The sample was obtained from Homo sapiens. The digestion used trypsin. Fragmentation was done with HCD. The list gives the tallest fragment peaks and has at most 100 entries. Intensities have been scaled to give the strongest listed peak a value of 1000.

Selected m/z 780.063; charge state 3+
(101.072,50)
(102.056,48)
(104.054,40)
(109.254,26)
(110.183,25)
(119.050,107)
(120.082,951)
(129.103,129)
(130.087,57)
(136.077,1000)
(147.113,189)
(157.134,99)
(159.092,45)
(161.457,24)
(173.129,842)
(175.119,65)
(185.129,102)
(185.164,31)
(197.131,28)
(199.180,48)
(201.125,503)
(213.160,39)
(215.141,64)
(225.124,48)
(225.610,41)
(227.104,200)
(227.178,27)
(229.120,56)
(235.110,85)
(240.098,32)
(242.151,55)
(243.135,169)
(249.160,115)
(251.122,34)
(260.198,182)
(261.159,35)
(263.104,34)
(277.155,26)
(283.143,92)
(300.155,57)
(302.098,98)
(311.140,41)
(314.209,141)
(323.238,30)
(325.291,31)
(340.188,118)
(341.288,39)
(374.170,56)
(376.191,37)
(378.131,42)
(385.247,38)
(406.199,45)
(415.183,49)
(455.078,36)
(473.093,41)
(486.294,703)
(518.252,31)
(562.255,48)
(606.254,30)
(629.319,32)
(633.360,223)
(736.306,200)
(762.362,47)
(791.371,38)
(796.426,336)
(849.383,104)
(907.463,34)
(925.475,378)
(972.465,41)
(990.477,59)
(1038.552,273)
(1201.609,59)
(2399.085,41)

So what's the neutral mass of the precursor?
With 1.00728 as the proton mass, (m/z − 1.00728) × 3 = 2337.167 Da.

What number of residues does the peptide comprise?
19 residues long.

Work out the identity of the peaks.
147.113 → y1+
260.198 → y2+
486.294 → y4+
633.360 → y5+
796.426 → y6+
925.475 → y7+
1038.552 → y8+
1201.609 → y9+
201.125 → b2+
314.209 → b3+
385.247 → b4+
762.362 → b7+
990.477 → b9+
129.103 → y1-H2O+
130.087 → y1-NH3+
907.463 → y7-H2O+
972.465 → b9-H2O+
173.129 → a2+
157.134 → int LA-CO
185.129 → int LA
199.180 → int IL-CO
215.141 → int LE-CO
225.124 → int LE-H2O
227.104 → int PE
227.178 → int IL
229.120 → int LD
235.110 → int DF-CO
243.135 → int LE
249.160 → int YL-CO
261.159 → int FL
263.104 → int DF
277.155 → int YL
300.155 → int LAD
302.098 → int ADD
311.140 → int FY
340.188 → int PEL
374.170 → int FPE
376.191 → int DFL
378.131 → int DDF
406.199 → int YLE
415.183 → int LADD
102.056 → imm. E
120.082 → imm. F
136.077 → imm. Y

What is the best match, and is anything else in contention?
1) SILADDFLDFYLEYFPELK	0.99

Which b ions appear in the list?
b2, b3, b4, b7 and b9.